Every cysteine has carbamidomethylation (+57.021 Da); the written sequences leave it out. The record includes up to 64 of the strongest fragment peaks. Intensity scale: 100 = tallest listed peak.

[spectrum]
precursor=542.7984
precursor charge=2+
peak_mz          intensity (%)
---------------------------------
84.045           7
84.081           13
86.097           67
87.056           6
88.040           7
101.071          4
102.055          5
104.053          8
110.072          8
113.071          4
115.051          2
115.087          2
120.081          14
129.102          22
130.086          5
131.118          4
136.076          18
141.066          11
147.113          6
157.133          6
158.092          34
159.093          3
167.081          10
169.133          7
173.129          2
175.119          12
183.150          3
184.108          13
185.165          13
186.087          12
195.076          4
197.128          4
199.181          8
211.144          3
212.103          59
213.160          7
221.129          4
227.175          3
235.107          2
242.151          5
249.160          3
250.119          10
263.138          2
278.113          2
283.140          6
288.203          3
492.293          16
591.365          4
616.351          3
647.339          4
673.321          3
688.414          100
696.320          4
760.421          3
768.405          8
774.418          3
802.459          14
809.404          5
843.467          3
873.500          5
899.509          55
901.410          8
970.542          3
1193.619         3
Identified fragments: 175.119 (y(1) +R); 288.203 (y(2) +L); 492.293 (y(4) +GF); 591.365 (y(5) +V); 688.414 (y(6) +P); 802.459 (y(7) +N); 899.509 (y(8) +P); 970.542 (y(9) +A); 186.087 (b(2) +NA); 283.140 (b(3) +P); 87.056 (a(1)); 158.092 (a(2)); 169.133 (internal PV-CO); 184.108 (internal PN-CO); 197.128 (internal PV); 212.103 (internal PN); 86.097 (imm(L/I)); 120.081 (imm(F))
Ranked matches:
* NAPNPVGFLR: 99%
Modified residues: none; Elemental formula: C49H77N15O13; Precursor mass error: -0.3 ppm; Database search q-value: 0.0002; From protein: Aldehyde oxidase/xanthine dehydrogenase second molybdopterin binding domain-containing protein (NEMVEDRAFT_v1g72086, A7SYC2); Species: Nematostella vectensis; Precursor neutral mass: 1083.582 Da; Residues whose order the peaks leave open: G7-F8

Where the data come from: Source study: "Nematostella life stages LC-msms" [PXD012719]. Species of origin: Nematostella vectensis. Cleavage enzyme: trypsin. Source instrument: Q Exactive. Fragments with a clear isotope pattern were recalculated as singly charged ions.